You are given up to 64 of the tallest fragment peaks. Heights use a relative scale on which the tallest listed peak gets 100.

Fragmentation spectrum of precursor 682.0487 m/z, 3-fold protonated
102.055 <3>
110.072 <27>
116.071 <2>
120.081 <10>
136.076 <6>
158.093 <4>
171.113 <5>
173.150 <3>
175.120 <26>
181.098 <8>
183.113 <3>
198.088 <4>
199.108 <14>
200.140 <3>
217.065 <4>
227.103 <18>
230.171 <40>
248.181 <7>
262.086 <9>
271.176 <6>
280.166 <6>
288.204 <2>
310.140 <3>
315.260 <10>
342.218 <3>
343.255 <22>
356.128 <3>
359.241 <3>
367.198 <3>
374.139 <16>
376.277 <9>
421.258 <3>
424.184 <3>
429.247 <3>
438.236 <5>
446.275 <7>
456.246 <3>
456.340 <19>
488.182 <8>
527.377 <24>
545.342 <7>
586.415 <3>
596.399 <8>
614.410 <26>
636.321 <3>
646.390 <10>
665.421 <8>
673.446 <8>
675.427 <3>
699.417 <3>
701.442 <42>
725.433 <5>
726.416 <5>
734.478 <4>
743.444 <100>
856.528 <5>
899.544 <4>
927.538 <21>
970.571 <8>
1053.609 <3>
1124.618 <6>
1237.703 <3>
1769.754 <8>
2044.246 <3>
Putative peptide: [TMT6plex]-IIASSPEM[Oxidation]NLPTVSALR
Reliability: confident, 99%
Mods: a TMT 6/10/11-plex tag on the N-terminus and oxidation on M8; Error: +0.3 ppm; Bonds covered: 15 of 16; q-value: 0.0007; Measured neutral mass: 2043.124 Da; Order not fixed by the main ion series: P6-E7
Fragment assignments: 102.055 E immonium | 158.093 y1-NH3 | 171.113 internal-PT-CO | 175.120 y1 | 181.098 internal-PT-H2O | 199.108 internal-PT | 227.103 internal-PE | 230.171 cleaved tag | 262.086 internal-M[Oxidation]N | 271.176 y2-NH3 | 288.204 y2 | 315.260 a1 | 342.218 y3-NH3 | 343.255 b1 | 356.128 internal-PEM[Oxidation]-H2O | 359.241 y3 | 374.139 internal-PEM[Oxidation] | 429.247 y4-NH3 | 446.275 y4 | 456.246 internal-PTVSA | 456.340 b2 | 488.182 internal-PEM[Oxidation]N | 527.377 b3 | 545.342 y5 | 586.415 a4 | 596.399 b4-H2O | 614.410 b4 | 646.390 y6 | 673.446 a5 | 701.442 b5 | 725.433 y7-H2O | 726.416 y7-NH3 | 743.444 y7 | 856.528 y8 | 899.544 a7 | 927.538 b7 | 970.571 y9 | 1053.609 y10-CH4SO | 1124.618 b9-CH4SO | 1237.703 b10-CH4SO

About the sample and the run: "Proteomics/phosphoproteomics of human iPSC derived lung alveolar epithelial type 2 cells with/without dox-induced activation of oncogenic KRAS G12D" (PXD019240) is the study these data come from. The sample derives from Homo sapiens. Sample details: strain: iPSC line with NKX2-1 GFP and SFTPC tdTomato reporters; material: iPSC-derived alveolar epithelial type 2 cells; genotype: doxycycline-inducible KRAS G12D in AAVS1; extract: whole proteome; tmt mix: doxycycline vs vehicle. Digestion: trypsin. Acquisition was done on Q Exactive HF-X. Fragment m/z values are singly charged equivalents where a charge could be assigned, and as recorded otherwise.